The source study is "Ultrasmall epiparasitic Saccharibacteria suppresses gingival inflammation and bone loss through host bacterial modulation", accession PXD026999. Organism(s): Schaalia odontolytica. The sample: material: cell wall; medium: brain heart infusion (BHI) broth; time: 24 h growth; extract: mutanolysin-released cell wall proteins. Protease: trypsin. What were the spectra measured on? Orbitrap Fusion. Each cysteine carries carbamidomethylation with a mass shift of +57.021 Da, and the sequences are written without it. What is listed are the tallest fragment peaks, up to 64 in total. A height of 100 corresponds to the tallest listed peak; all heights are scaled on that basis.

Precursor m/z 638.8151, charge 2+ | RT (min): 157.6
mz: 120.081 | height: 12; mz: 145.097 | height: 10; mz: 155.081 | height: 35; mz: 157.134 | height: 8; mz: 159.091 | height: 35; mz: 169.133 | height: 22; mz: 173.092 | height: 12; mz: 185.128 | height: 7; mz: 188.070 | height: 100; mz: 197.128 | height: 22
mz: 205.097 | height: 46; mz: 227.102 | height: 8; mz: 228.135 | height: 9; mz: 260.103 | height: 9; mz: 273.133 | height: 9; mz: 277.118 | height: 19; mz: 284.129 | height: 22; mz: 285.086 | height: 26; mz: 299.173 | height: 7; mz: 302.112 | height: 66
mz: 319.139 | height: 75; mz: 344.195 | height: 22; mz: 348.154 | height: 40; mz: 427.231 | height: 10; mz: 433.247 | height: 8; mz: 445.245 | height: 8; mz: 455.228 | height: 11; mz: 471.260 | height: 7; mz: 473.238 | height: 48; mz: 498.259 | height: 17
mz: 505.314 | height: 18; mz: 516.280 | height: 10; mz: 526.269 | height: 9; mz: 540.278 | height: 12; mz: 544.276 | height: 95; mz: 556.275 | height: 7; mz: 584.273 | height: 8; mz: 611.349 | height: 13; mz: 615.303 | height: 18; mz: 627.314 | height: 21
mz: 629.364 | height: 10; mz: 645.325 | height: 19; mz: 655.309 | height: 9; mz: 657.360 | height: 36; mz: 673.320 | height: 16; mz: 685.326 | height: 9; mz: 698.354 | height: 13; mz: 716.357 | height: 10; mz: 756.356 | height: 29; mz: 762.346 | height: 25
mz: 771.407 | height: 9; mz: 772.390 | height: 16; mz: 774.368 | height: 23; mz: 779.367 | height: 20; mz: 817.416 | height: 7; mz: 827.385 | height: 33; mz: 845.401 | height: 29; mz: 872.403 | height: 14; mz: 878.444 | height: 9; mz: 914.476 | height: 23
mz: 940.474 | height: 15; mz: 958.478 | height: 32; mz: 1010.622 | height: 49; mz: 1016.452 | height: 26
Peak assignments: {"y1": 205.097, "y2": 319.139, "y6": 779.367, "y7": 878.444, "b2": 173.092, "b5": 498.259, "b6": 645.325, "b7": 774.368, "b8": 845.401, "b9": 958.478, "y2-NH3": 302.112, "y6-NH3": 762.346, "b2-H2O": 155.081, "b3-H2O": 284.129, "b6-H2O": 627.314, "b7-H2O": 756.356, "b8-H2O": 827.385, "b9-H2O": 940.474, "a2": 145.097, "int(AI-CO)": 157.134, "int(PV-CO)": 169.133, "int(AI)": 185.128, "int(PV)": 197.128, "int(EP)": 227.102, "int(IN)": 228.135, "int(FE)": 277.118, "int(AIN)": 299.173, "int(PVF)": 344.195, "int(FEA)": 348.154, "int(EPVF)": 473.238, "int(PVFEA)": 544.276, "int(PVFEAI)": 657.360, "immonium F": 120.081, "immonium W": 159.091}
ID: ATEPVFEAINW
Probability correct: 99%
Alternative assignments: none in contention
Formula: C60H85N13O18 | Calculated monoisotopic mass: 1275.6136 Da | Mass error: +1.6 ppm | Share of listed intensity explained: 65% | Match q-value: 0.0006 | Observed mass: 1275.616 Da